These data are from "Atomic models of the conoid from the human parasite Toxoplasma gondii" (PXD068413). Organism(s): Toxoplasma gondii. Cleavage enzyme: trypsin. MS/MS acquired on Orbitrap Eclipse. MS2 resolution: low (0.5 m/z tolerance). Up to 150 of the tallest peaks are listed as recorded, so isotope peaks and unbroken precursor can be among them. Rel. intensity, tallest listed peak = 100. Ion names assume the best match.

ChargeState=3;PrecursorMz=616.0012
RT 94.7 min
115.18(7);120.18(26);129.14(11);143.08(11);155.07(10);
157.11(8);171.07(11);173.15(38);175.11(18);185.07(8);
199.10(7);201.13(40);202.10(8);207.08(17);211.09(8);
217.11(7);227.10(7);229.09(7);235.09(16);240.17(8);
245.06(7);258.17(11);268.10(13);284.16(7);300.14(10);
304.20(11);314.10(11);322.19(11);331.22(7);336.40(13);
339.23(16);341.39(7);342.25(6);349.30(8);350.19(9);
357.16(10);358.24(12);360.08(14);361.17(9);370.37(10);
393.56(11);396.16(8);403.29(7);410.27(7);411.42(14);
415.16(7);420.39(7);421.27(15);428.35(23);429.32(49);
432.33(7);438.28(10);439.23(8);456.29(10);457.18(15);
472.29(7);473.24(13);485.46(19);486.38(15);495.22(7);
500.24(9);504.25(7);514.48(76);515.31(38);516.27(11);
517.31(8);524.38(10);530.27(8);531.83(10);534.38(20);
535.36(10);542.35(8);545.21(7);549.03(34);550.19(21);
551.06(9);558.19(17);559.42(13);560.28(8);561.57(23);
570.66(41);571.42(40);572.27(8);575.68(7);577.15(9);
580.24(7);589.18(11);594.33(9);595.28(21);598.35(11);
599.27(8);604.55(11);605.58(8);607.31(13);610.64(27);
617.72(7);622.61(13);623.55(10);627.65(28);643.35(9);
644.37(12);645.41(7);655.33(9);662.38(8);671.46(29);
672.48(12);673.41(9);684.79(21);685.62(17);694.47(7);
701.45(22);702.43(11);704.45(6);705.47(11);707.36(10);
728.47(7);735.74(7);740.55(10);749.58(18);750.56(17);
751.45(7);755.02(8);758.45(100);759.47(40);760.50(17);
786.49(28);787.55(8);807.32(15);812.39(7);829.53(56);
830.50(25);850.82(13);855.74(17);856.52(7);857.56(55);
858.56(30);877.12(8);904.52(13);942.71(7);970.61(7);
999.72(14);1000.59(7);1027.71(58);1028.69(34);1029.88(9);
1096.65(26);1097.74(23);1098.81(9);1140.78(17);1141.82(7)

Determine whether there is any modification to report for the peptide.
No, there is none to report.

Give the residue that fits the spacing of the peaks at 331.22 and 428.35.
Taking the difference yields 97.13, in agreement with proline (P), residue mass 97.05.

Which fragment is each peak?
120.18 -> imm(F), 173.15 -> a2, 175.11 -> y1, 201.13 -> b2, 331.22 -> y3, 339.23 -> b4-H2O, 410.27 -> y4-H2O, 428.35 -> y4, 456.29 -> b5, 515.31 -> y5, 516.27 -> y5 M+1, 549.03 -> y12++, 622.61 -> y13++, 644.37 -> y6, 701.45 -> y7, 702.43 -> y7 M+1, 758.45 -> y8, 759.47 -> y8 M+1, 829.53 -> y9 or b8-H2O, 904.52 -> b9, 942.71 -> y10, 1096.65 -> y12, 1097.74 -> y12 M+1

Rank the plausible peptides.
1) SLVGVFFPGIAGGESPGVR: confident

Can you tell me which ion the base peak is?
The ion y8 accounts for m/z 758.45: the last 8 residues (GGESPGVR), charge 1+.

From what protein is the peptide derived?
Transmembrane protein (TGME49_258860, A0A125YTH2), residues 519 to 537.

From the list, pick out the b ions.
b2, b5 and b9.